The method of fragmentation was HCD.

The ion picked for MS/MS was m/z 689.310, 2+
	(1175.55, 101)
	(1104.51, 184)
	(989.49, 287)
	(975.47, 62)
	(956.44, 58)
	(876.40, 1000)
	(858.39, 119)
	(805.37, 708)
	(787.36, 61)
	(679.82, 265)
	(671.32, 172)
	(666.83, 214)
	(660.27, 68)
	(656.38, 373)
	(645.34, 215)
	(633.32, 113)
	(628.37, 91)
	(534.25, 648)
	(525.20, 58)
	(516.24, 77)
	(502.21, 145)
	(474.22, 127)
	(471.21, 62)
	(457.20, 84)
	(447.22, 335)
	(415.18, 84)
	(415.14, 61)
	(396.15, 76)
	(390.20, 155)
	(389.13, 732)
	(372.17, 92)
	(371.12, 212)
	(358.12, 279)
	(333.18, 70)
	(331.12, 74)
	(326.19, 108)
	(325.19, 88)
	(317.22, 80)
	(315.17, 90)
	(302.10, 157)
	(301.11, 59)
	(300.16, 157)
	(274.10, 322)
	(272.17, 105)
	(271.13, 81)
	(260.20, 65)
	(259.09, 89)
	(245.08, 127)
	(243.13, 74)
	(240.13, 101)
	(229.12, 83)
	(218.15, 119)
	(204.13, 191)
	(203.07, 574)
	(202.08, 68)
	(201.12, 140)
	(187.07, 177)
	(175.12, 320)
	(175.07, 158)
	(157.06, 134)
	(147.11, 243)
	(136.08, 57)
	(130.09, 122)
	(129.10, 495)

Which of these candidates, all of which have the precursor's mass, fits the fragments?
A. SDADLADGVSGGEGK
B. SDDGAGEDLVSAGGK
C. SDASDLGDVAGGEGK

A: SDADLADGVSGGEGK. b and y ions matched in the spectrum: 16 for A, 4 for B and 9 for C.

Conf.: confident, 99%
Assigned peaks:
147.11	y1
204.13	y2
333.18	y3
390.20	y4
447.22	y5
534.25	y6
633.32	y7
805.37	y9
876.40	y10
989.49	y11
1104.51	y12
1175.55	y13
203.07	b2
274.10	b3
389.13	b4
502.21	b5
129.10	y1-H2O
130.09	y1-NH3
315.17	y3-H2O
516.24	y6-H2O
787.36	y9-H2O
858.39	y10-H2O
371.12	b4-H2O
175.07	a2
474.22	a5
187.07	internal DA
201.12	internal DL-CO
202.08	internal SGG
229.12	internal DL
300.16	internal ADL
301.11	internal GGEG
302.10	internal DAD
331.12	internal SGGE
415.18	internal DADL